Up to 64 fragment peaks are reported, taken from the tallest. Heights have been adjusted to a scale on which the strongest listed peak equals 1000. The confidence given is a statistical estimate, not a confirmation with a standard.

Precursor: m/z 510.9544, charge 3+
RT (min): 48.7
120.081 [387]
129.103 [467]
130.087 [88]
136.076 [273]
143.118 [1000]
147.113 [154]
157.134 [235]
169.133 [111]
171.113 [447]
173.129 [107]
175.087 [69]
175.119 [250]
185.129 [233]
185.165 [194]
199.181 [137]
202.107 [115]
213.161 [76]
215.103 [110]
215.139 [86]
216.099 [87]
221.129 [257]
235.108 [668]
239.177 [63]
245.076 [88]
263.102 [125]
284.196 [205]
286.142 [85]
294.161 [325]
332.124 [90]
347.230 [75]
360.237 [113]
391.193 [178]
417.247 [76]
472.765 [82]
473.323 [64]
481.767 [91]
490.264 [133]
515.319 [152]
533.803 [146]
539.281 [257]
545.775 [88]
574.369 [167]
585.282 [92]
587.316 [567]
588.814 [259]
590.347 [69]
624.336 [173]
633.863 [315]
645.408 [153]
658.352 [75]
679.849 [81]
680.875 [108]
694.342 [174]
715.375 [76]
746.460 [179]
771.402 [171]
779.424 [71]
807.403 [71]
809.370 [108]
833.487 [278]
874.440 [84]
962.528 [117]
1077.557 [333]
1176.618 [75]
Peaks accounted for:
* 143.118 = a2
* 171.113 = b2
* 175.119 = y1
* 284.196 = b3
* 286.142 = int(AVD)
* 360.237 = y3
* 417.247 = y8++
* 472.765 = y9-H2O++
* 473.323 = y4
* 481.767 = y9++
* 539.281 = y10++
* 574.369 = y5
* 588.814 = y11++
* 624.336 = y12++
* 645.408 = y6
* 680.875 = y13++
* 746.460 = y7
* 833.487 = y8
* 962.528 = y9
* 1077.557 = y10
* 1176.618 = y11
Best match: GILAVDESTATIGKR
Reliability: 0.99
Mods: none
Chemical formula: C65H115N19O23
Intensity explained: 38%
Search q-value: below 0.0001
Protein match: Fructose-bisphosphate aldolase (FBA1, D7FNZ9)
Species: Ectocarpus siliculosus
Neutral mass: 1529.841 Da
Order not fixed by the main ion series: G1-I2, G13-K14

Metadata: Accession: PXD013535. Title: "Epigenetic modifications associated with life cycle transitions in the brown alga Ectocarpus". The biological material was derived from Ectocarpus siliculosus. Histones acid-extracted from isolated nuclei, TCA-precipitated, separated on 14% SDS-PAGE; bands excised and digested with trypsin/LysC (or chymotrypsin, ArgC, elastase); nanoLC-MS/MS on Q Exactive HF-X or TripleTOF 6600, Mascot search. Sample conditions: strain: Ec32; material: histones from isolated nuclei; extract: acid-extracted histones, SDS-PAGE gel band, protease digest. Digested with trypsin. Data were collected with HCD fragmentation on Q Exactive HF-X.